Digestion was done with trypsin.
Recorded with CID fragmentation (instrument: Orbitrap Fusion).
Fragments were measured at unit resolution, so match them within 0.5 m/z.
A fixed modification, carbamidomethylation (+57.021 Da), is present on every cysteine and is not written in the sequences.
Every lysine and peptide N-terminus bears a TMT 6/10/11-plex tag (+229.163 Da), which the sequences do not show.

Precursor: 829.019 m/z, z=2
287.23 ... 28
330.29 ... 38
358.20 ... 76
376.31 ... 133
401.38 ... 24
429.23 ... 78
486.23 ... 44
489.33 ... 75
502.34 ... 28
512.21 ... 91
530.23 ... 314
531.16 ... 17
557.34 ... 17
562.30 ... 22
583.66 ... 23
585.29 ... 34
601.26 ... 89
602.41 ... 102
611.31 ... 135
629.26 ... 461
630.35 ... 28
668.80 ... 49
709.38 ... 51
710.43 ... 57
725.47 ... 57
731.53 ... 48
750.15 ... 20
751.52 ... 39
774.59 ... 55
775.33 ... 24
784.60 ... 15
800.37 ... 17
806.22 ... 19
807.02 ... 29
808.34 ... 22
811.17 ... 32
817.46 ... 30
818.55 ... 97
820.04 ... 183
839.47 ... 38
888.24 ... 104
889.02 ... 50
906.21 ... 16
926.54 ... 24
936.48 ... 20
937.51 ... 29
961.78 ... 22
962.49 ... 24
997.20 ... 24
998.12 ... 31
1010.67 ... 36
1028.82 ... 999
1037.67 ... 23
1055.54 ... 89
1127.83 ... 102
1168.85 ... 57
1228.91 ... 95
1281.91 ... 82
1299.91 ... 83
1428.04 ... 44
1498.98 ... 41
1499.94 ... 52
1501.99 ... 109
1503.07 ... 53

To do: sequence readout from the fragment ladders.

The neutral mass of the precursor (m/z 829.019, 2+) is 1656.023 Da.

Take water plus a proton (19.018) as the start and read the y series from the C-terminus:
y1 376.31: +357.29 = K(+229.16)
y2 489.33: +113.02 = L/I
y3 602.41: +113.08 = L/I
y4 731.53: +129.12 = E
y5 818.55: +87.02 = S
y7 1028.82: +210.27 = a gap (could be L/I + P, in either order)
y8 1127.83: +99.01 = V
y9 1228.91: +101.08 = T
y10 1299.91: +71.00 = A
Beyond the last y ion, up to the whole peptide (MH+): 357.12 = a gap (could be Q, or A + G, after taking off the terminal +229.16, in either order)

The b series goes from the N-terminus, and its starting value is a proton (1.007):
b1 287.23: +286.22 = G with the terminal +229.16
b2 358.20: +70.97 = A
b3 429.23: +71.03 = A
b4 530.23: +101.00 = T
b5 629.26: +99.03 = V
b7 839.47: +210.21 = a gap (could be L/I + P, in either order)
b8 926.54: +87.07 = S
b9 1055.54: +129.00 = E
b10 1168.85: +113.31 = L/I
From the end of the b ladder to the whole peptide (MH+, less water): 470.17 = a gap (could be K(+229.16) + L/I, in either order)

The steps fix GAATV<210.21>SELLK, where a mass stands for residues that they leave open. Read L as L or I.

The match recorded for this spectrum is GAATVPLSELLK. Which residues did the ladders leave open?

210.21 Da is PL, whose residues add up to 210.137.
Peptide mass: 1656.023 Da (calculated).

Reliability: 0.99
Annotation:
376.31 → y1
489.33 → y2
602.41 → y3
731.53 → y4
818.55 → y5
1028.82 → y7
1127.83 → y8
1228.91 → y9
1299.91 → y10
287.23 → b1
358.20 → b2
429.23 → b3
530.23 → b4
629.26 → b5
839.47 → b7
926.54 → b8
1055.54 → b9
1168.85 → b10
1010.67 → y7-H2O
512.21 → b4-H2O
611.31 → b5-H2O
1037.67 → b9-H2O
330.29 → a2
401.38 → a3
502.34 → a4
601.26 → a5
1281.91 → b11 or y10-H2O
820.04 → parent-H2O 2+
531.16 → b4 isotope
630.35 → b5 isotope